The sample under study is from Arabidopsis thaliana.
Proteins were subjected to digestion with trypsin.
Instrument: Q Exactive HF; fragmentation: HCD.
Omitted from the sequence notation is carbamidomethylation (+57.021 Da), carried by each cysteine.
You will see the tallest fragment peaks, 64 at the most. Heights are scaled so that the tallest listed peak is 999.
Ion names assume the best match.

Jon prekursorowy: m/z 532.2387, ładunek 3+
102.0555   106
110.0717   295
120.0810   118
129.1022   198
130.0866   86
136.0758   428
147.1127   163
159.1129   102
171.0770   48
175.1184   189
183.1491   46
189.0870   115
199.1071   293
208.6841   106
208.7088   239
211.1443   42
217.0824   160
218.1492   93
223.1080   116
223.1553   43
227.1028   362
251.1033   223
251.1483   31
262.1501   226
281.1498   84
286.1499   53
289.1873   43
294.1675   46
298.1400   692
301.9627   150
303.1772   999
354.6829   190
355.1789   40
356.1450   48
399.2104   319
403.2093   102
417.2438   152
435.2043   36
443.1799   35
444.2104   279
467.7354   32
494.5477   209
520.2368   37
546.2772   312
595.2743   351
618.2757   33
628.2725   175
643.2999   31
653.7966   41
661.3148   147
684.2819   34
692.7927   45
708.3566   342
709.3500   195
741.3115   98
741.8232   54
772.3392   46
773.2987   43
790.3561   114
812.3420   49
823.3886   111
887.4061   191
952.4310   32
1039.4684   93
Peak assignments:
mz,ion
136.08,immonium Y
399.21,y3
546.28,y4
110.07,immonium H
262.15,y2
494.55,y12³⁺
709.35,y5
175.12,y1
628.27,y10²⁺
120.08,immonium F
823.39,y6
102.06,immonium E
741.31,y12²⁺
1039.47,y8
772.34,b7
183.15,a2
692.79,y11²⁺
211.14,b2
355.18,y5²⁺
520.24,y8²⁺
443.18,int(PESE)
684.28,y11-NH3²⁺
952.43,y7
643.30,b6
Shortlist:
1. IPESESENYFHSR 90%
Mods: none | Molecular formula: C69H99N19O25 | Calculated mass: 1593.7059 Da | Error: -7.3 ppm | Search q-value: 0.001 | Measured neutral mass: 1593.694 Da